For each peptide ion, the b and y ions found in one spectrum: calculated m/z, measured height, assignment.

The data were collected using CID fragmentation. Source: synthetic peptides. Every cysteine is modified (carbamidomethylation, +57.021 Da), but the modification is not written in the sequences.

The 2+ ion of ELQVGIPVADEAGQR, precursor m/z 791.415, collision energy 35
371.193 (30) "b3"
470.261 (30) "b4"
527.282 (40) "b5"
560.279 (20) "y5"
640.366 (320) "b6"
670.352 (60) "y13(2+)"
675.306 (30) "y6"
737.419 (10) "b7"
746.343 (70) "y7"
836.488 (20) "b8"
907.525 (10) "b9"
942.464 (999) "y9"
1055.548 (50) "y10"
1112.569 (160) "y11"
1211.638 (50) "y12"
1407.711 (10) "b14"

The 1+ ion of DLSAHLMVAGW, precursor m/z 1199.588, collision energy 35
524.246 (160) "b5"
637.330 (490) "b6"
676.349 (20) "y6"
768.371 (599) "b7"
813.408 (110) "y7"
867.439 (999) "b8"
884.445 (40) "y8"
938.476 (909) "b9"
971.477 (50) "y9"
995.498 (509) "b10"
1084.561 (100) "y10"

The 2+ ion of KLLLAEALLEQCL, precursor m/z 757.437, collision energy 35
242.186 (10) "b2"
292.133 (380) "y2"
355.270 (60) "b3"
420.191 (190) "y3"
426.781 (20) "b8(2+)"
468.354 (160) "b4"
483.323 (10) "b9(2+)"
539.392 (220) "b5"
547.845 (30) "b10(2+)"
549.234 (230) "y4"
611.874 (90) "b11(2+)"
662.318 (440) "y5"
668.434 (310) "b6"
691.889 (470) "b12(2+)"
739.471 (500) "b7"
775.402 (180) "y6"
846.439 (230) "y7"
852.555 (669) "b8"
965.639 (999) "b9"
975.482 (180) "y8"
1046.519 (190) "y9"
1094.682 (579) "b10"
1159.603 (100) "y10"
1222.741 (639) "b11"
1272.687 (40) "y11"

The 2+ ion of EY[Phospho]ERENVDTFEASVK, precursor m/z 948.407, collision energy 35
333.213 (90) "y3"
373.080 (30) "b2"
391.208 (10) "y7(2+)"
404.250 (220) "y4"
448.722 (10) "y8(2+)"
498.256 (20) "y9(2+)"
502.122 (20) "b3"
533.293 (130) "y5"
555.277 (30) "y10(2+)"
558.206 (110) "b8(2+)"
619.799 (40) "y11(2+)"
658.223 (40) "b4"
680.361 (140) "y6"
682.264 (60) "b10(2+)"
697.849 (250) "y12(2+)"
746.785 (170) "b11(2+)"
762.370 (80) "y13(2+)"
781.409 (999) "y7"
782.304 (240) "b12(2+)"
787.266 (110) "b5"
825.820 (60) "b13(2+)"
875.354 (130) "b14(2+)"
883.885 (619) "y14(2+)"
896.436 (360) "y8"
901.309 (90) "b6"
995.504 (120) "y9"
1000.377 (200) "b7"
1109.547 (190) "y10"
1115.404 (490) "b8"
1216.452 (70) "b9"
1238.590 (90) "y11"
1363.520 (50) "b10"
1394.691 (40) "y12"
1492.563 (130) "b11"
1563.600 (120) "b12"
1650.632 (30) "b13"
1749.700 (70) "b14"